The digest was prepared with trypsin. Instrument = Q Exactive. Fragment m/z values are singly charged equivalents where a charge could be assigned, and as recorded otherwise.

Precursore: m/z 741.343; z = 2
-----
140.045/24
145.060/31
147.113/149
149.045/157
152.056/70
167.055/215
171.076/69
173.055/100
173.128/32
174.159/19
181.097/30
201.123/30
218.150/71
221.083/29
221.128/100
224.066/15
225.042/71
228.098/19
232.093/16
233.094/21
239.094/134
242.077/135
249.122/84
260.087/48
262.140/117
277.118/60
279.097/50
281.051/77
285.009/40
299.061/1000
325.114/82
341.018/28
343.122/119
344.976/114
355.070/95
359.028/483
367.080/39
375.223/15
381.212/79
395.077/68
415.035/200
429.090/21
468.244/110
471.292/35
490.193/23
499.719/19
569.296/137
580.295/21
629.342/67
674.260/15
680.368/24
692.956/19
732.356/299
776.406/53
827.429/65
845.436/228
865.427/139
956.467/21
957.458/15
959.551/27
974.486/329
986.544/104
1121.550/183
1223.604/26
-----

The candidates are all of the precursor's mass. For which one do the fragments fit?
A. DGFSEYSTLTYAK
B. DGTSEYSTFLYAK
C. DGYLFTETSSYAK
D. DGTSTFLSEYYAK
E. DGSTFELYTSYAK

Candidate E: DGSTFELYTSYAK.

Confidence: 99%
Ion assignments: 145.060 a2; 147.113 y1; 173.055 b2; 201.123 y2-NH3; 218.150 y2; 232.093 a3; 242.077 b3-H2O; 260.087 b3; 343.122 b4-H2O; 381.212 y3; 468.244 y4; 490.193 b5-H2O; 569.296 y5; 732.356 y6; 827.429 y7-H2O; 845.436 y7; 956.467 y8-H2O; 957.458 y8-NH3; 974.486 y8; 1121.550 y9